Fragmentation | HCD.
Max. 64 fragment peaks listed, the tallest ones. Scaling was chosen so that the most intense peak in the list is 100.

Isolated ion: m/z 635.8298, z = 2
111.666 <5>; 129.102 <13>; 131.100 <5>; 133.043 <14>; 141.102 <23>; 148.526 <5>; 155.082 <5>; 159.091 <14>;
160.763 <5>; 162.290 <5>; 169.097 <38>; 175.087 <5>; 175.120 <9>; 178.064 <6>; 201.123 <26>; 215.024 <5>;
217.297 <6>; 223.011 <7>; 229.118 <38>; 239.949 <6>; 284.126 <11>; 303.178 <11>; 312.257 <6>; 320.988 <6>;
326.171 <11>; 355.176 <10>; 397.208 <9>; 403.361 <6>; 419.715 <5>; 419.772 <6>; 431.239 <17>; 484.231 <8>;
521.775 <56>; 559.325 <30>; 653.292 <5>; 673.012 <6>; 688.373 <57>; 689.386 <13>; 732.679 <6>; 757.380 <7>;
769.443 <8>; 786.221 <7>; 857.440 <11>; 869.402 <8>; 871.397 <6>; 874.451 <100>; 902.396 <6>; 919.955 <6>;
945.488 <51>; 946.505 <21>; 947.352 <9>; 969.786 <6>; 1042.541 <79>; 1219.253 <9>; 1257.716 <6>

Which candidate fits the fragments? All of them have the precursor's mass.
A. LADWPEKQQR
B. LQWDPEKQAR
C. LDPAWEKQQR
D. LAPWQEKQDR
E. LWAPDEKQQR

Option C. Number of matched b and y ions: 5 for A, 1 for B, 12 for C, 1 for D and 5 for E.

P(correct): 99%
Marked peaks: 175.120 = y1, 303.178 = y2, 431.239 = y3, 559.325 = y4, 688.373 = y5, 874.451 = y6, 945.488 = y7, 1042.541 = y8, 521.775 = y8^2+, 229.118 = b2, 326.171 = b3, 397.208 = b4, 201.123 = a2, 141.102 = int. PA-28, 169.097 = int. PA, 284.126 = int. DPA, 355.176 = int. PAW, 159.091 = imm(W)